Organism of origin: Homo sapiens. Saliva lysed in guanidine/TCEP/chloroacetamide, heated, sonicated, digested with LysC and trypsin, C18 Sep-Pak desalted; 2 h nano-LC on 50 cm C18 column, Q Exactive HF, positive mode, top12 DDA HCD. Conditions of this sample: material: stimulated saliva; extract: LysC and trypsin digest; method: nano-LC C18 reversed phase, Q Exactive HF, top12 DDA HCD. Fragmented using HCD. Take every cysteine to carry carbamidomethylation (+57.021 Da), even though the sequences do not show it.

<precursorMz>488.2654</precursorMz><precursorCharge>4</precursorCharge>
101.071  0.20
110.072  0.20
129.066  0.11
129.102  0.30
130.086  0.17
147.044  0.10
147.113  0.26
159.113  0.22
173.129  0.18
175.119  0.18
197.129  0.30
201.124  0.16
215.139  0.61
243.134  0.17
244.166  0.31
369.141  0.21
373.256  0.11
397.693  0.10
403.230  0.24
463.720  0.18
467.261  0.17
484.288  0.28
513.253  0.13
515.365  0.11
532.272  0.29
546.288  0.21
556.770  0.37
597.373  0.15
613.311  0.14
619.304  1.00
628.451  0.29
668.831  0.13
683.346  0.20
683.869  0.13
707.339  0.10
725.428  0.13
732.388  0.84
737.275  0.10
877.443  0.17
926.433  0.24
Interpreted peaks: 147.11 = y(1) +K | 546.29 = y(5) | 683.35 = y(6) +H | 926.43 = y(8) +DQ | 463.72 = y(8)++ | 513.25 = y(9)++ +V | 556.77 = y(10)++ +S | 613.31 = y(11)++ +I | 532.27 = y(14)+++ +QLQ | 484.29 = b(4) | 597.37 = b(5) +L | 725.43 = b(6) +Q | 129.10 = y(1)-H2O | 130.09 = y(1)-NH3 | 397.69 = y(7)-NH3++ | 668.83 = y(12)-NH3++ | 467.26 = b(4)-NH3 | 101.07 = immonium Q | 110.07 = immonium H
Sequence: KVQQLQISVDQHGDNLK
Est. probability: 99%
Modified residues: none
Bond coverage: 10 of 16
Protein match: Keratin, type II cytoskeletal 4 (KRT4, P19013)
Location: 333-349
Species: Homo sapiens
Measured neutral mass: 1949.032 Da
Residues the ladder does not order: K1-Q3, D10-Q11, G13-L16